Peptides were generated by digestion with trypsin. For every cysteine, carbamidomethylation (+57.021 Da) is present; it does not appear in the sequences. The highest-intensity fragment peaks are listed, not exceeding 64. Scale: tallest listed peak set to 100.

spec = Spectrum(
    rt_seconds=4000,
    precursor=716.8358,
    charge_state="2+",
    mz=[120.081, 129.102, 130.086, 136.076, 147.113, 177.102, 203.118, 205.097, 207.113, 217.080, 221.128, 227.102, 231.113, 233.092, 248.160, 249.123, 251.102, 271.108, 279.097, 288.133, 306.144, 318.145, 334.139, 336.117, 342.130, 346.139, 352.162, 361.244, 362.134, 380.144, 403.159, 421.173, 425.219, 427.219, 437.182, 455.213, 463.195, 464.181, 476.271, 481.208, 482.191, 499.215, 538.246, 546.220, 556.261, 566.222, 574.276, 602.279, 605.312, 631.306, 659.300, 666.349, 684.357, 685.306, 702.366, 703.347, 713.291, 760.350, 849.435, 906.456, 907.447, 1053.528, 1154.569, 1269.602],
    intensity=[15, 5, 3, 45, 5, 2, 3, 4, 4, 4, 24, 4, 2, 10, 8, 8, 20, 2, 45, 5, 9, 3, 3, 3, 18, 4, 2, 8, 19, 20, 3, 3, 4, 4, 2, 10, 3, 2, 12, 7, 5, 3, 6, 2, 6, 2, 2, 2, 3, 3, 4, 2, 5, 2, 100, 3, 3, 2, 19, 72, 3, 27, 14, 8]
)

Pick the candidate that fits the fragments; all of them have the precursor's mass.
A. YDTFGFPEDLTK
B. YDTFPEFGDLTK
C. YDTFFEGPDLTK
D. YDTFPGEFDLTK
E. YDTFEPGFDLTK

A, peptide YDTFGFPEDLTK. Compare the matched b and y ions: 14 for A, 10 for B, 10 for C, 10 for D and 10 for E.

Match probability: 99%
Matched peaks: y6 at 702.37; y8 at 906.46; b2 at 279.10; imm(Y) at 136.08; y9 at 1053.53; int(TF-CO) at 221.13; a2 at 251.10; b3 at 380.14; b3-H2O at 362.13; y7 at 849.44; int(PED) at 342.13; imm(F) at 120.08; y10 at 1154.57; y4 at 476.27; int(PEDL) at 455.21; int(TFG) at 306.14; y2 at 248.16; int(TF) at 249.12; y3 at 361.24; y11 at 1269.60; int(PEDLT) at 556.26; y1 at 147.11; y6-H2O at 684.36; y1-H2O at 129.10; int(TFG-H2O) at 288.13; y7++ at 425.22; int(DT) at 217.08; int(FG) at 205.10; int(PE) at 227.10; int(DTFG) at 421.17; b6-H2O at 713.29; y1-NH3 at 130.09; y5 at 605.31; int(FG-CO) at 177.10; int(TF-H2O) at 231.11; b5-H2O at 566.22; int(FGF) at 352.16